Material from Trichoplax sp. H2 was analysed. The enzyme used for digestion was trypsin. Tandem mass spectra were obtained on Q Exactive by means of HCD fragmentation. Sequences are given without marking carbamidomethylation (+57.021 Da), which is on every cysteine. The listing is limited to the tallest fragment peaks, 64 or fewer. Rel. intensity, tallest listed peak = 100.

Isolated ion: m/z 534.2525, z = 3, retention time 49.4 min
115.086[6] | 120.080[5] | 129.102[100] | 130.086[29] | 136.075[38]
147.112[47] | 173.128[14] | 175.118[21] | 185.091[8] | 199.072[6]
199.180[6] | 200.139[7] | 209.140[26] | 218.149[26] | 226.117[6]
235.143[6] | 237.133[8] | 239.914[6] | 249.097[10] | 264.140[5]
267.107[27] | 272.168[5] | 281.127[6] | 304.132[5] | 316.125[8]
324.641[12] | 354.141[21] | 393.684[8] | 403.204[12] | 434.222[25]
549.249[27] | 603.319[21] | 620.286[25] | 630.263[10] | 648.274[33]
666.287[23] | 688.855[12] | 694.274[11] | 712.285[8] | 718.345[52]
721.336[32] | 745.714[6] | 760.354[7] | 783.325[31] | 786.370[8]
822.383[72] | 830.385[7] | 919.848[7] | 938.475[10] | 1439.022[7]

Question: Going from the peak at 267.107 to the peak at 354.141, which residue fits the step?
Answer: The residue matching the gap of 87.034 is serine (S), residue mass 87.032.

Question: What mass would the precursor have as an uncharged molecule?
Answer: Using (m/z − 1.00728) × 3, the mass is 1599.736 Da.

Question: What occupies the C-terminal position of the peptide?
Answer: Residue: lysine (K).

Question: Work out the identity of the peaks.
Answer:
m/z 147.112: y1 +K
m/z 218.149: y2 +A
m/z 434.222: y4 +SE
m/z 549.249: y5 +D
m/z 620.286: y6 +A
m/z 721.336: y7 +T
m/z 822.383: y8 +T
m/z 267.107: b2 +EH
m/z 354.141: b3 +S
m/z 666.287: b6 +PQS
m/z 129.102: y1-H2O
m/z 130.086: y1-NH3
m/z 200.139: y2-H2O
m/z 249.097: b2-H2O
m/z 281.127: b5-H2O++
m/z 648.274: b6-H2O
m/z 324.641: b6-H2O++
m/z 185.091: int. SP
m/z 226.117: int. PQ

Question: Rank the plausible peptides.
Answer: EHSPQSITTADSEAK [0.99]